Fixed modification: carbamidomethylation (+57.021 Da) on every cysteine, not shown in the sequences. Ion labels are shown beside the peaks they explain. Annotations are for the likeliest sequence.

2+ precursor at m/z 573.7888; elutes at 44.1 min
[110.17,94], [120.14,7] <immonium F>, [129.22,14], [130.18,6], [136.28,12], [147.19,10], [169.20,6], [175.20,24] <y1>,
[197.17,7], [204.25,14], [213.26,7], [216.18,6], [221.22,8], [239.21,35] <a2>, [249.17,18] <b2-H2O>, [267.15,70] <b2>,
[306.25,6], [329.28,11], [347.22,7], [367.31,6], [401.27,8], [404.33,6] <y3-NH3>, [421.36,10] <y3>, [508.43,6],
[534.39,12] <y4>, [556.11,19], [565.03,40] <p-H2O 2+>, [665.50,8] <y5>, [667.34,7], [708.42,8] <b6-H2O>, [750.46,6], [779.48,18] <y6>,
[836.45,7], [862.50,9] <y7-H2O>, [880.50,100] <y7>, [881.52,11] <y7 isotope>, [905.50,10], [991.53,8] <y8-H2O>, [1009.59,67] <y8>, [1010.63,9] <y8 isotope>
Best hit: HETNMLFVR (almost certain)
PTMs: none | Elemental formula: C50H79N15O14S | Monoisotopic mass: 1145.5652 Da | Bonds covered: 7 of 8 | Observed mass: 1145.563 Da | Order not shown by the fragments: F7-V8

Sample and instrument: Experimental condition: organism: Salmonella enterica serovar Typhimurium; material: cells; medium: M9CA medium with glucose. Cleavage enzyme: trypsin. Instrument: Orbitrap Fusion Lumos. Fragment tolerance: 0.5 m/z.